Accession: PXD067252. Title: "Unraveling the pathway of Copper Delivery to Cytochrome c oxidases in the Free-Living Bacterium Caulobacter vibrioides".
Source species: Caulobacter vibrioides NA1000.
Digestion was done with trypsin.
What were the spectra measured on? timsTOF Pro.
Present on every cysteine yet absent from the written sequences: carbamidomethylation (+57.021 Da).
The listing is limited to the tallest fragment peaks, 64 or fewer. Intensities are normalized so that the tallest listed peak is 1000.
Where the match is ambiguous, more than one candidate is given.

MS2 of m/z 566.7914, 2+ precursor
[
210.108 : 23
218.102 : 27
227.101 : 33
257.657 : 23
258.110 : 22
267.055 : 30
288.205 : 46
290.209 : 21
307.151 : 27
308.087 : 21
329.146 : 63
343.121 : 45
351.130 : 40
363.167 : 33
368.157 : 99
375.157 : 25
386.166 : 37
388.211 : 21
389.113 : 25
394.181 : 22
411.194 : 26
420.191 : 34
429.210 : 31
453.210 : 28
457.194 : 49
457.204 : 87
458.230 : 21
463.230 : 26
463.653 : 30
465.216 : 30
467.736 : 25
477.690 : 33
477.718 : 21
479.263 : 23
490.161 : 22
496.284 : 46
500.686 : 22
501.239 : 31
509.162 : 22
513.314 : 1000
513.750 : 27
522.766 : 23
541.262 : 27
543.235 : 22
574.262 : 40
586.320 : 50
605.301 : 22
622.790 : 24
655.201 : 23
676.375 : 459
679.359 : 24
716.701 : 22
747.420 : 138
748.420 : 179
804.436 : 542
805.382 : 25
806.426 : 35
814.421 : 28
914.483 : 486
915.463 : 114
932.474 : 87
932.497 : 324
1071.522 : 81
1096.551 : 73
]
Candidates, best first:
* AEQGAYPQLR (prob. 99%)
Modifications: none | Formula: C49H77N15O16 | Theoretical neutral mass: 1131.5673 Da | Bond coverage: 6 of 9 | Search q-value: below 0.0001 | Protein: EcsC family protein (CCNA_01786, A0A0H3CAB3) | Location: 229-238 | Organism: Caulobacter vibrioides | Precursor neutral mass: 1131.568 Da
Peaks accounted for: 513.314 = y4; 804.436 = y7; 676.375 = y5; 932.497 = y8; 747.420 = y6; 915.463 = y8-NH3; 368.157 = b4-H2O; 457.204 = b5; 329.146 = b3; 288.205 = y2; 496.284 = y4-NH3; 386.166 = b4; 420.191 = internal QGAY; 429.210 = a5; 258.110 = internal EQ